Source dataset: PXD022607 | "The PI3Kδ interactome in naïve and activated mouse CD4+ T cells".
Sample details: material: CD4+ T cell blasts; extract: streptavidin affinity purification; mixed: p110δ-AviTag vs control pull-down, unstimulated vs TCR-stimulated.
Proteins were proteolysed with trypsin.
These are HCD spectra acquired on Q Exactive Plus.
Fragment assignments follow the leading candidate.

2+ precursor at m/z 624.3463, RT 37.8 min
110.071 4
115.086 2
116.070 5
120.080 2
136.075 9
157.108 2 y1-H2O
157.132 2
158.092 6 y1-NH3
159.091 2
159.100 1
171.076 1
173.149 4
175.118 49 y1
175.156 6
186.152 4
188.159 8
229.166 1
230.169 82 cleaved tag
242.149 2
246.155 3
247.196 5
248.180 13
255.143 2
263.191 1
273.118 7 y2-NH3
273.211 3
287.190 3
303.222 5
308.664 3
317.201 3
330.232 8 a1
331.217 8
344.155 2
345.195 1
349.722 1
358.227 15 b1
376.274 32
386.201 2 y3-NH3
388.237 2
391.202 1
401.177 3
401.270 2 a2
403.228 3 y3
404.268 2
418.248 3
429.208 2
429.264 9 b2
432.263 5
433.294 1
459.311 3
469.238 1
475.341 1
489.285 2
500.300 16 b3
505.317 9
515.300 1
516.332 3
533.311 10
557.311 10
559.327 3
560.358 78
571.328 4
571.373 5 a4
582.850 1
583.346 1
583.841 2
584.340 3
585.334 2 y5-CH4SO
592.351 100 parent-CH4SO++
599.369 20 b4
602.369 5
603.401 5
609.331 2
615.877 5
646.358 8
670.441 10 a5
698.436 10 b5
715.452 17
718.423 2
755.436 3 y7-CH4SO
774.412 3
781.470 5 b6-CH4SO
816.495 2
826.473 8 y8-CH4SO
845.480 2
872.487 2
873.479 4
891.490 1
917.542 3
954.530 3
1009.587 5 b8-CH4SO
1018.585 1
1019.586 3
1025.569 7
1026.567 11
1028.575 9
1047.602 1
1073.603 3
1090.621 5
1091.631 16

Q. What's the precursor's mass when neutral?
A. A neutral mass of 1246.678 Da follows from (m/z − 1.00728) × 2.

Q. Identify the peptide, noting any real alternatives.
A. [+229.1629]-QAAVVM[+15.9949]LDR - 90%

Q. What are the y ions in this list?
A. y1 and y3.